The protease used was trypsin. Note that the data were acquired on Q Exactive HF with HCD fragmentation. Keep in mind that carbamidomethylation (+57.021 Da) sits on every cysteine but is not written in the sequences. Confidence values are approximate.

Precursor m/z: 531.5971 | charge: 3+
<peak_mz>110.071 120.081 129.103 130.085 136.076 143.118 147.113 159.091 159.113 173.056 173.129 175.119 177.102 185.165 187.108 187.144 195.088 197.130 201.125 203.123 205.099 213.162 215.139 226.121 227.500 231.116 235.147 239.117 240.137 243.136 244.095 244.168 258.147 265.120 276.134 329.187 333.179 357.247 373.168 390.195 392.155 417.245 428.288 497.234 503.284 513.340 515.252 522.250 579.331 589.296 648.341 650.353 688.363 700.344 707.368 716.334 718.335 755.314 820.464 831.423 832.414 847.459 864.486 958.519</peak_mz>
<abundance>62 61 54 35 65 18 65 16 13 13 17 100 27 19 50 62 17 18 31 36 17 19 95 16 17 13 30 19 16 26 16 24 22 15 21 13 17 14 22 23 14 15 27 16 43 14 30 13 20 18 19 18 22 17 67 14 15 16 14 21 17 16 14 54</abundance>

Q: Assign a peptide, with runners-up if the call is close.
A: EKQEEELGFLQDK [99%]

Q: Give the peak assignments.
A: imm F at 120.081 | y1-H2O+ at 129.103 | y1-NH3+ at 130.085 | y1+ at 147.113 | b2-H2O+ at 240.137 | y4-H2O++ at 243.136 | b2+ at 258.147 | y3-NH3+ at 373.168 | y3+ at 390.195 | b4-H2O+ at 497.234 | y4+ at 503.284 | b4+ at 515.252 | y5+ at 650.353 | y6+ at 707.368 | b6-H2O+ at 755.314 | y7+ at 820.464